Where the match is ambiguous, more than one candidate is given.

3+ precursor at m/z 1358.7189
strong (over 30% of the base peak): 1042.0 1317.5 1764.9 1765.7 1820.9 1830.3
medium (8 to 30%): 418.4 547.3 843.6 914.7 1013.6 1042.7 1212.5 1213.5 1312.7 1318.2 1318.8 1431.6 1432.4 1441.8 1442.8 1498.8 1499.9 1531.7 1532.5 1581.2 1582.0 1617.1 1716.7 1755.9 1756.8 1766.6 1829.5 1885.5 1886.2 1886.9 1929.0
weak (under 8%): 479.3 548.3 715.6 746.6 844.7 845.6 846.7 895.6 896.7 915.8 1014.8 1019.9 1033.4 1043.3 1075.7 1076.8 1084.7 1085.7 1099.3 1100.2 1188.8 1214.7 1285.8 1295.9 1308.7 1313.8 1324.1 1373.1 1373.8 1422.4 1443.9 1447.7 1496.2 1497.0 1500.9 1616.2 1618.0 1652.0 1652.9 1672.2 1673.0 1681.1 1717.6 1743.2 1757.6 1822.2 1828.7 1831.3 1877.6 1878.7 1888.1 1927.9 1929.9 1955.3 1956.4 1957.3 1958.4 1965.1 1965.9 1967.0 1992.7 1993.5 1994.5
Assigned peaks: y6 = 746.6, y7 = 845.6, y9 = 1075.7, y10 = 1188.8, y13 = 1498.8, y15 = 1755.9, y17++ = 1042.0, y18++ = 1099.3, y20++ = 1212.5, y22++ = 1317.5, y24++ = 1431.6, y26++ = 1531.7, y27++ = 1581.2, y31++ = 1764.9, b1 = 418.4, b2 = 547.3, b4 = 715.6, b5 = 843.6, b6 = 914.7, b7 = 1013.6, b8 = 1084.7, b9 = 1213.5, b10 = 1312.7, b11 = 1441.8, b13 = 1652.0, b29++ = 1765.7, b31++ = 1886.9, b29-H2O++ = 1756.8, b2 isotope = 548.3, b5 isotope = 844.7, b6 isotope = 915.8, y9 isotope = 1076.8, b8 isotope = 1085.7, b9 isotope = 1214.7, b10 isotope = 1313.8, b11 isotope = 1442.8, y13 isotope = 1499.9, b13 isotope = 1652.9
Candidate: (+304.21)-IEPAQAVAEVEPLPEDYYTRPVNLTEVTTLQQR
Confidence: high, 99%
Modifications: an iTRAQ 8-plex tag on the N-terminus | Chemical formula: C174[13C]7H289N46[15N]O59 | Error: +2.1 ppm | Intensity explained: 55% | Bonds covered: 21 of 32 | Stretches of unproven order: P3-A4, P12-L13, P14-E15, T19-R20, P21-N23, T25-E26, L30-Q31, Q32-R33

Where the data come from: Sample: Rattus rattus. Sample conditions: material: INS-1E insulinoma cells; strain: INS-1E. The proteins had been digested by trypsin. Fragmentation was carried out by CID, with LTQ Orbitrap Velos as the instrument. Fragment m/z values are accurate only to about 0.5.